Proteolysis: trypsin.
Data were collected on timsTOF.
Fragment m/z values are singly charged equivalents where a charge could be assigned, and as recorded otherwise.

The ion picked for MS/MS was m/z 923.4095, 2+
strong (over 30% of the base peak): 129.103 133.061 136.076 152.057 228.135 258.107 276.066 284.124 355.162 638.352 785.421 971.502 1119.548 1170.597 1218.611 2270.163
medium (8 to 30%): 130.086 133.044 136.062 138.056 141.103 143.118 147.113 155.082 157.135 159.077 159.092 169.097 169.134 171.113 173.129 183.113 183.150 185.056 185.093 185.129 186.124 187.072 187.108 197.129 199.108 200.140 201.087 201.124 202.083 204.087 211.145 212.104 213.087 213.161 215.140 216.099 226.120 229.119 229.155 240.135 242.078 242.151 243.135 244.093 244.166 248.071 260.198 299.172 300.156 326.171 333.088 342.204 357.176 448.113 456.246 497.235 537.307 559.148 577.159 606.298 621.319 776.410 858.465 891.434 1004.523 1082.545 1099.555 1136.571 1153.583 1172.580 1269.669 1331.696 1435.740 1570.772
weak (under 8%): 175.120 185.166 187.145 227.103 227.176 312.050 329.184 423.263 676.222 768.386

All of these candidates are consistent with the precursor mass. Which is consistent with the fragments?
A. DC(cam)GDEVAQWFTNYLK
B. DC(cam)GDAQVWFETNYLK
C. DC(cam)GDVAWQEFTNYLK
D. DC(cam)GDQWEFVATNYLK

Option: A; peptide: DC(cam)GDEVAQWFTNYLK.

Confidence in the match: 0.99
Explained peaks: 129.103 y1-H2O+ | 130.086 y1-NH3+ | 133.044 C(cam) immonium | 136.076 Y immonium | 147.113 y1+ | 159.092 W immonium | 248.071 a2+ | 260.198 y2+ | 276.066 b2+ | 299.172 int(VAQ) | 300.156 int(EVA) | 333.088 b3+ | 423.263 y3+ | 448.113 b4+ | 537.307 y4+ | 559.148 b5-H2O+ | 577.159 b5+ | 638.352 y5+ | 676.222 b6+ | 785.421 y6+ | 971.502 y7+ | 1082.545 y8-NH3+ | 1099.555 y8+ | 1153.583 y9-NH3+ | 1170.597 y9+ | 1269.669 y10+ | 1570.772 y13+